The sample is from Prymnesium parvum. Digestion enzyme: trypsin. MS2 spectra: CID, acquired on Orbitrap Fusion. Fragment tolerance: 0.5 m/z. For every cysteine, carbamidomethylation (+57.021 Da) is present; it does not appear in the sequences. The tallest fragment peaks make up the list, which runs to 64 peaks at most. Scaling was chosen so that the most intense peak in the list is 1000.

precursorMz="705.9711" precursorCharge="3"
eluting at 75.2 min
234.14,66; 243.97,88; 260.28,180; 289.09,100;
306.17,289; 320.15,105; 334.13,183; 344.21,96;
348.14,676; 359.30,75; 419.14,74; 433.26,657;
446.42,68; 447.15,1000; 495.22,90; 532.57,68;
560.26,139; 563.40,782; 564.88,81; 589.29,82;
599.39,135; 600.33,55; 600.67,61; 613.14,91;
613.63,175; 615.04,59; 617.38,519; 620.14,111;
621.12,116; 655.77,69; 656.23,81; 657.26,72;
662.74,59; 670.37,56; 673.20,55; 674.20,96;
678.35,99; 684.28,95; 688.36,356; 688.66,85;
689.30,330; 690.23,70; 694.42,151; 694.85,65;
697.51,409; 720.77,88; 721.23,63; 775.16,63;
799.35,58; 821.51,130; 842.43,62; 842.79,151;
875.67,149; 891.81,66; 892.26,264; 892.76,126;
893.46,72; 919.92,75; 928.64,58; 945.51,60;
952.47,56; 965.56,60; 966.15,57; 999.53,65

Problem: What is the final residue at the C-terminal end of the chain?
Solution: R = arginine.

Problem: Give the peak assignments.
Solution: 306.17 y2; 621.12 y5; 563.40 y10²⁺; 620.14 y11²⁺; 656.23 y12²⁺; 720.77 y13²⁺; 842.79 y15²⁺; 892.26 y16²⁺; 965.56 y17²⁺; 334.13 b2; 433.26 b3; 560.26 b9²⁺; 697.51 b12²⁺; 289.09 y2-NH3

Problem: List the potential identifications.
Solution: WFVDEEANKGM[Oxidation]ATAEDMR
Certainty: 99%

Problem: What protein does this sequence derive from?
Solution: Calreticulin (AB1Y20_008697, A0AB34IS83), residues 52 to 69.

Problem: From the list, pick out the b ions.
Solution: b2, b3, b9 and b12.

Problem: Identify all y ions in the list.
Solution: y2, y5, y10, y11, y12, y13, y15, y16 and y17.

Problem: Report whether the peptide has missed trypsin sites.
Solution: Cleavage was missed after K9, for a total of 1.